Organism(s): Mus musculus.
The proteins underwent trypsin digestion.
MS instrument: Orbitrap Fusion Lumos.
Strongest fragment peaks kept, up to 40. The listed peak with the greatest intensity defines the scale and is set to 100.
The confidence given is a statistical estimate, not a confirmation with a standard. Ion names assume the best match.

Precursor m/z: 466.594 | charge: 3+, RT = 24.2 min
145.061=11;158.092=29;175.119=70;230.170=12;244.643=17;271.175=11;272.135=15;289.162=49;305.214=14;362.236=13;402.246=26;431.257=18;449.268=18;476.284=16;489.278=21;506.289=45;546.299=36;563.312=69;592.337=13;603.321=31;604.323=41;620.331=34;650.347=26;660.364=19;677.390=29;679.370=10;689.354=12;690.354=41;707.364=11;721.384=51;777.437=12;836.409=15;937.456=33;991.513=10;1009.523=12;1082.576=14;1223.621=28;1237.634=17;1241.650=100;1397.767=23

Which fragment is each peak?
175.119	y1+
476.284	y4+
563.312	y5+
650.347	y6+
721.384	y7+
836.409	y8+
937.456	y9+
677.390	b3+
1009.523	b7+
158.092	y1-NH3+
271.175	y2-NH3+
660.364	b3-NH3+
991.513	b7-H2O+
603.321	b9-H2O++
1397.767	p+
305.214	cleaved tag

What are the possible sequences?
(+304.21)-RTDASSSTLR [99%]

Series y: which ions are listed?
y1, y4, y5, y6, y7, y8 and y9.

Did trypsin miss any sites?
The enzyme failed to cut after R1, giving a count of 1.